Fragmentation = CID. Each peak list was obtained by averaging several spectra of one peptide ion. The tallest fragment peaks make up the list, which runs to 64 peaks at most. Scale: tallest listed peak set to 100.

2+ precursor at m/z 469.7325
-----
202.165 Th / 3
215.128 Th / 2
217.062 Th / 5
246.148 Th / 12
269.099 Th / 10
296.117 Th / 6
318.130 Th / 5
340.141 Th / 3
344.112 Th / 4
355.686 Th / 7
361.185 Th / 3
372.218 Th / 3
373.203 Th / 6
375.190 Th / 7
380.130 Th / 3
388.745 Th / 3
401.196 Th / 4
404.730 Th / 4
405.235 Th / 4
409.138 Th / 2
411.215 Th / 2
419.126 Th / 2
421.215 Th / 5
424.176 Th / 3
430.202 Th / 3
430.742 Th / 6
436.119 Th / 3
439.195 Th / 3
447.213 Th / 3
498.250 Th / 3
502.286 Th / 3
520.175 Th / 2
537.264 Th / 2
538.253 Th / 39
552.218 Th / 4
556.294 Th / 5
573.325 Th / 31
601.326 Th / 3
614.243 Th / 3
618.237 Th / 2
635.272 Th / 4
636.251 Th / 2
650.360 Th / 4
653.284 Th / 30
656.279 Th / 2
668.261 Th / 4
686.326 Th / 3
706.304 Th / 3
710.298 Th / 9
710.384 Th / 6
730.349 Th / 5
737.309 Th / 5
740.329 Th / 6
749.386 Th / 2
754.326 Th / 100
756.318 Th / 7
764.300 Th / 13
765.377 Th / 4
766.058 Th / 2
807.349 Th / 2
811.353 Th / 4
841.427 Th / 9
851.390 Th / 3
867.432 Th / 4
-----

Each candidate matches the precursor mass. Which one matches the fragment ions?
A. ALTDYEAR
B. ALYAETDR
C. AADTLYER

ALTDYEAR, candidate A.

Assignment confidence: 0.99
What each peak is: 246.148 y2+, 375.190 y3+, 538.253 y4+, 653.284 y5+, 754.326 y6+, 867.432 y7+, 401.196 b4+, 635.272 y5-H2O+, 636.251 y5-NH3+, 318.130 y5-H2O++, 737.309 y6-NH3+, 373.203 a4+